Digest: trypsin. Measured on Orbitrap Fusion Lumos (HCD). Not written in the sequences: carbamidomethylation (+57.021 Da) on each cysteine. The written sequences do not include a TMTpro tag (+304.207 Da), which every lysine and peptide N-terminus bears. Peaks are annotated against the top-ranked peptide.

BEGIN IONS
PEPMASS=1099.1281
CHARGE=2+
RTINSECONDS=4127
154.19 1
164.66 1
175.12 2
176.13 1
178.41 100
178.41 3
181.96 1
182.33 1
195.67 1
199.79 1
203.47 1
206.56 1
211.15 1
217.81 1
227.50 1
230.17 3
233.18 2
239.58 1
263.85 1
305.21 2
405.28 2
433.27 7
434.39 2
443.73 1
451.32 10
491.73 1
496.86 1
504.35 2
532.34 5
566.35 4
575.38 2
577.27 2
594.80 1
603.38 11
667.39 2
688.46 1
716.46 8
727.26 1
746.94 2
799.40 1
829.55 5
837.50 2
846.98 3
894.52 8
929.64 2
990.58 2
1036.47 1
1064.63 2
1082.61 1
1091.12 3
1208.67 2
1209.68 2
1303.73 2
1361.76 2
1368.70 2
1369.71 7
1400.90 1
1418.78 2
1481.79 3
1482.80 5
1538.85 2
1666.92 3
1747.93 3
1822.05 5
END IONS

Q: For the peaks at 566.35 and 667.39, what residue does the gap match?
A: With a residue mass of 101.05, threonine (T) matches the gap of 101.04.

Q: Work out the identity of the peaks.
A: 451.32 y1 +K, 566.35 y2 +D, 667.39 y3 +T, 837.50 y5 +GL, 894.52 y6 +G, 1064.63 y8 +GL, 1208.67 y10 +GS, 1368.70 y11 +C, 1481.79 y12 +I, 433.27 b1 +Q, 532.34 b2 +V, 603.38 b3 +A, 716.46 b4 +I, 829.55 b5 +I, 1303.73 b10, 990.58 y7-NH3, 405.28 a1, 504.35 a2, 575.38 a3, 688.46 a4, 305.21 intact tag, 1209.68 y10 M+1

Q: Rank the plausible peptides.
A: QVAIICGSGLGGLTDK
ID confidence: almost certain

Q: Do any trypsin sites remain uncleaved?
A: None.

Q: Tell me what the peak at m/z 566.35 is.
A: m/z 566.35, ion y2, the last 2 residues (DK), charge 1+.

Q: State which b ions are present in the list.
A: b1, b2, b3, b4, b5 and b10.